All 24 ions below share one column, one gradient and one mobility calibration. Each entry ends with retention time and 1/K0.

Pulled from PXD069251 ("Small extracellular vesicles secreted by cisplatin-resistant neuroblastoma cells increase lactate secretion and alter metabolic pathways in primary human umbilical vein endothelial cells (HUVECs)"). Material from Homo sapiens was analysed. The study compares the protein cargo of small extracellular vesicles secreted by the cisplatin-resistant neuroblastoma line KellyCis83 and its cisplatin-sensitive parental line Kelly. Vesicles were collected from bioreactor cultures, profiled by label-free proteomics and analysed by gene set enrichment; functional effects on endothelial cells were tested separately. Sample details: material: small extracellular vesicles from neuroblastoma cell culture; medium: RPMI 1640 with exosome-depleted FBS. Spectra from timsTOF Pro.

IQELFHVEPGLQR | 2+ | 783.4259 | 31.2 min | 1.049
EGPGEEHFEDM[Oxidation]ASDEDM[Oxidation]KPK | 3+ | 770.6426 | 13.3 min | 0.967
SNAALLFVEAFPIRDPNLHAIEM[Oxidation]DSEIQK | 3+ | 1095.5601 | 50.6 min | 1.116
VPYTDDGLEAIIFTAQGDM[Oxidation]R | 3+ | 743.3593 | 49.6 min | 0.996
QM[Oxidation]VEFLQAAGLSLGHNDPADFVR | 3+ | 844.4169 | 45.5 min | 1.087
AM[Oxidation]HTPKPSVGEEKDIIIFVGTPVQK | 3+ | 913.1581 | 31.2 min | 1.016
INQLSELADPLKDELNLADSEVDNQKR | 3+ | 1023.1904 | 45.9 min | 1.073
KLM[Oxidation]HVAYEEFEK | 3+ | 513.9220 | 16.4 min | 0.801
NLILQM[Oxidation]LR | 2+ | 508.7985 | 43.4 min | 0.837
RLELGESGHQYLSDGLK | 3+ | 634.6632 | 25.0 min | 0.916
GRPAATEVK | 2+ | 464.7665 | 8.9 min | 0.824
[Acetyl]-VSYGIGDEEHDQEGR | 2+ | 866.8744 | 20.2 min | 1.089
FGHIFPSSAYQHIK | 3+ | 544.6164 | 23.8 min | 0.862
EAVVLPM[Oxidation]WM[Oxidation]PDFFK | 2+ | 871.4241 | 51.4 min | 1.068
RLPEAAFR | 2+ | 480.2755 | 16.0 min | 0.837
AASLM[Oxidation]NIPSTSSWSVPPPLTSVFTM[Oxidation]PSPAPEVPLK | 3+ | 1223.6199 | 56.6 min | 1.099
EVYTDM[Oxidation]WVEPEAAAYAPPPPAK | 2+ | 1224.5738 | 38.3 min | 1.235
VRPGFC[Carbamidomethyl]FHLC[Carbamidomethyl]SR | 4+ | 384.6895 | 23.4 min | 0.720
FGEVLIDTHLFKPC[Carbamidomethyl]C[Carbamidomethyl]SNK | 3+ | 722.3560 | 36.0 min | 0.932
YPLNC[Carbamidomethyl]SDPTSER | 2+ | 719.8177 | 17.9 min | 0.977
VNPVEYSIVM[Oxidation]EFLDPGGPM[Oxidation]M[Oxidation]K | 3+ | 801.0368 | 56.0 min | 0.911
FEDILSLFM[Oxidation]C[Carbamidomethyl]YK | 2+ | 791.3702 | 56.2 min | 1.018
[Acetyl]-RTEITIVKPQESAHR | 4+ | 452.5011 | 16.0 min | 0.750
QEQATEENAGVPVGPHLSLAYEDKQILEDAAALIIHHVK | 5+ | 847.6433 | 54.2 min | 1.059